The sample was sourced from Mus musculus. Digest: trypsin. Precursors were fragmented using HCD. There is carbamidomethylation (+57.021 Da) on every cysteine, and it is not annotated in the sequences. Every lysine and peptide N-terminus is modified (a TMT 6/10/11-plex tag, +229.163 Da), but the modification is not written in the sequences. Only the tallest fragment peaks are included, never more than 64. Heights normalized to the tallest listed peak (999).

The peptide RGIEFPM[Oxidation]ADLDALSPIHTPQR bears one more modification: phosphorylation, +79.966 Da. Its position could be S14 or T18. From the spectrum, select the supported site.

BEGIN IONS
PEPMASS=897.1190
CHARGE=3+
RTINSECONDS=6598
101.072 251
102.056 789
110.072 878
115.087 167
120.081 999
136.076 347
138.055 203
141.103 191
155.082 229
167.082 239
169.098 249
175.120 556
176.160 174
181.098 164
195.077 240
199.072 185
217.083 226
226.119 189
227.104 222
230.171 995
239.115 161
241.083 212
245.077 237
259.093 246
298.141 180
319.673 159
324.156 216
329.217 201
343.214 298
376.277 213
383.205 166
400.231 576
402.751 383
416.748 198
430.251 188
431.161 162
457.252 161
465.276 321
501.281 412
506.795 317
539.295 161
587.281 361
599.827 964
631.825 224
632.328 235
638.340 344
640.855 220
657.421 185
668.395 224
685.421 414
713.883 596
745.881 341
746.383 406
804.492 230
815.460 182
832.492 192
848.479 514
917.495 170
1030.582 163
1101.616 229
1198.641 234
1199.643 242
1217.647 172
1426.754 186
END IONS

The position is S14, as in RGIEFPM[Oxidation]ADLDALS[Phospho]PIHTPQR. The signal assigned to y4 at 501.281, y5 at 638.340 and y7 at 848.479 is compatible with S14 and not with T18.

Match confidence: 0.99
Assignments:
- immonium F, 120.081
- intact tag, 230.171
- immonium H, 110.072
- immonium E, 102.056
- y3, 400.231
- y1, 175.120
- y7, 848.479
- b4, 685.421
- y4, 501.281
- b11++ 13C, 746.383
- y5, 638.340
- b11++, 745.881
- b6++, 465.276
- b4++, 343.214
- immonium Q, 101.072
- b9-CH4SO 13C, 1199.643
- b9++ 13C, 632.328
- b9-CH4SO, 1198.641
- a5, 804.492
- y10-H3PO4, 1101.616
- b9++, 631.825
- b4-NH3, 668.395
- b5++, 416.748
- b5, 832.492
- b11-CH4SO, 1426.754
- b5-NH3, 815.460
- y8-H3PO4, 917.495
- y3-NH3, 383.205
- y9-H3PO4, 1030.582
- internal PM[Oxidation]AD, 431.161
- y5++, 319.673